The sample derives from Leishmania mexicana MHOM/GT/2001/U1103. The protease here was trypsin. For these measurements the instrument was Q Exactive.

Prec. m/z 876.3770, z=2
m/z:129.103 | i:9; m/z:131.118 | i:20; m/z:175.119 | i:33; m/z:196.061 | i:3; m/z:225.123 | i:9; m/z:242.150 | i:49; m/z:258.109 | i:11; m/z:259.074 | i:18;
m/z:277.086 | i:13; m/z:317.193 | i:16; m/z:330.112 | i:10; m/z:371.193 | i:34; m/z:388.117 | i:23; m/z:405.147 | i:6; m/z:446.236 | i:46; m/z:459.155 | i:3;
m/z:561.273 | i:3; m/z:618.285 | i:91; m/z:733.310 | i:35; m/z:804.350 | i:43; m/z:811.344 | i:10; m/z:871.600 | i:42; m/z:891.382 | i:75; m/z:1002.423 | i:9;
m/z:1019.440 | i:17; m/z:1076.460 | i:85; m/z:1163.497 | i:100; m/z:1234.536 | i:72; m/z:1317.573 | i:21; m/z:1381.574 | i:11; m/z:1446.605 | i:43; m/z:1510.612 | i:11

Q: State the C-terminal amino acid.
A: Residue: arginine (R).

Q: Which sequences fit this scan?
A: IQEM(+15.99)ASGQSADGDEAAR (firm)

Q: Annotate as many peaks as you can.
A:
- 1163.497: y12
- 618.285: y6
- 1076.460: y11
- 891.382: y9
- 1234.536: y13
- 242.150: b2
- 446.236: y4
- 1446.605: y15-CH4SO
- 804.350: y8
- 371.193: b3
- 175.119: y1
- 1317.573: y14-CH4SO
- 259.074: internal-EM(+15.99)-H2O
- 1019.440: b10
- 317.193: y3
- 277.086: internal-EM(+15.99)
- 1510.612: y15
- 258.109: internal-QE
- 1381.574: y14
- 225.123: b2-NH3
- 1002.423: b10-NH3
- 405.147: internal-QEM(+15.99)